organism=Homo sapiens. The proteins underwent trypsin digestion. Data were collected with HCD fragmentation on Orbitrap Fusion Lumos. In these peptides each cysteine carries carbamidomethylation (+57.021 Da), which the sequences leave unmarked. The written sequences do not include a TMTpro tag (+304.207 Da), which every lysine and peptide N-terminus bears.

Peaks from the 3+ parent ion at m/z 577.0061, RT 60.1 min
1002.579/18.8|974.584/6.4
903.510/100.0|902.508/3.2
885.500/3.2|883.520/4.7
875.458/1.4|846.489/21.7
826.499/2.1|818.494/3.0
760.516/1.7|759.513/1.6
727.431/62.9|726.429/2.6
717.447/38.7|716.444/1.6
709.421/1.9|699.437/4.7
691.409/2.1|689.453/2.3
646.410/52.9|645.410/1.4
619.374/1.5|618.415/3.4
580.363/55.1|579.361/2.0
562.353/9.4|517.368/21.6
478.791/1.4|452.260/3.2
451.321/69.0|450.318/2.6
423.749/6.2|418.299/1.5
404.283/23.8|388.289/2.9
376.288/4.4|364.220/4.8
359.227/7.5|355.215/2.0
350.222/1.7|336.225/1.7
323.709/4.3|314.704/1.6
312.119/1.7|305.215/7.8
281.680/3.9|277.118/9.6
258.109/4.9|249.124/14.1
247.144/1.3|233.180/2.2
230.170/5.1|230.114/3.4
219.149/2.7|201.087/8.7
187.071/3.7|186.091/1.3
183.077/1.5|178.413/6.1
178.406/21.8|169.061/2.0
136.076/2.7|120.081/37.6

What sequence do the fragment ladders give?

From precursor m/z 577.0061 and charge 3+, the neutral mass comes to 1727.996 Da.

y ladder, starting at 19.018 for water plus a proton, read from the C-terminus:
y1 451.321: +432.303 = K(+304.21)
y2 580.363: +129.042 = E
y3 727.431: +147.068 = F
y4 826.499: +99.068 = V
y5 883.520: +57.021 = G
What is left from the last y ion to MH+: 845.48 = an unassigned stretch

b series, read from the N-terminus, starting from a proton (1.007):
b1 404.283: +403.276 = V with the terminal +304.21
b2 517.368: +113.085 = L/I
b3 646.410: +129.042 = E
b4 717.447: +71.037 = A
b5 846.489: +129.042 = E
b6 903.510: +57.021 = G
b7 1002.579: +99.069 = V
What is left from the last b ion to MH+ less water: 708.41 = an unassigned stretch

Peptide matched to the spectrum: VLEAEGVFEK, computed mass 1727.995 Da. The masses do not tell L from I, so that choice is not read from the ladders.

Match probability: 0.99
Interpreted peaks:
b6: 903.51
y1: 451.32
y3: 727.43
y2: 580.36
b3: 646.41
b4: 717.45
F immonium: 120.08
b1: 404.28
b5: 846.49
b2: 517.37
b7: 1002.58
internal FE-28: 249.12
internal FE: 277.12
y2-18: 562.35
internal EA: 201.09
tag ion: 305.22
a7: 974.58
internal AEG: 258.11
y3^2: 364.22
b4-18: 699.44
y5: 883.52
a1: 376.29
y2-18^2: 281.68
internal EG: 187.07
a3: 618.42
b6-18: 885.50
a5: 818.49
internal VF-28: 219.15
a4: 689.45
y4: 826.50
y3-18^2: 355.22
internal EG-18: 169.06
y3-18: 709.42
internal EA-18: 183.08
internal VF: 247.14